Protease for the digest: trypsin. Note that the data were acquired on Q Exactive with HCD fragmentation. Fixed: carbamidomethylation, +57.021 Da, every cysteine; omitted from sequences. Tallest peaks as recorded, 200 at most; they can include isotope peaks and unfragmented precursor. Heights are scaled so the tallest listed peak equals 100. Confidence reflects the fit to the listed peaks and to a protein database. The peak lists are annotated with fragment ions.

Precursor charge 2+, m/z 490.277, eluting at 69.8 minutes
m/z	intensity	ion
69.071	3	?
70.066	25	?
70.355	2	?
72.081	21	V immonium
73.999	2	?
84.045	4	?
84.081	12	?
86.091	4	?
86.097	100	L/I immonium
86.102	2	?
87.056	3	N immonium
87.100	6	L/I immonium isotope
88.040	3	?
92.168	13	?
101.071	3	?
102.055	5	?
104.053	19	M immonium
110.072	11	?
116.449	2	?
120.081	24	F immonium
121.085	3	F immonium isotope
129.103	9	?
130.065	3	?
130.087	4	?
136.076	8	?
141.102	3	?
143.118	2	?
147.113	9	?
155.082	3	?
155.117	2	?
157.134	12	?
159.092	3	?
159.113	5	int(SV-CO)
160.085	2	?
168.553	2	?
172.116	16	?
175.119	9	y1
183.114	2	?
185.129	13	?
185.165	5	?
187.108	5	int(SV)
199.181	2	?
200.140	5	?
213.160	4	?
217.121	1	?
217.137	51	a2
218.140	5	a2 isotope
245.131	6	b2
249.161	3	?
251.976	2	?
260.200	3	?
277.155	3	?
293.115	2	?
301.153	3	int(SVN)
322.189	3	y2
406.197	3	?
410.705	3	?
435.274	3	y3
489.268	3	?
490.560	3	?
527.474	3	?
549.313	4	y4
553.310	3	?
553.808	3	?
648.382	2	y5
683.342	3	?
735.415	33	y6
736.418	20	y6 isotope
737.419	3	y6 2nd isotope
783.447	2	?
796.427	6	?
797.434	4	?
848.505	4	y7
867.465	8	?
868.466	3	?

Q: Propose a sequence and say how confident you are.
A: MISVNIFR - 99%

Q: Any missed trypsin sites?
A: No site was missed.

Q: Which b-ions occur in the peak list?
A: b2.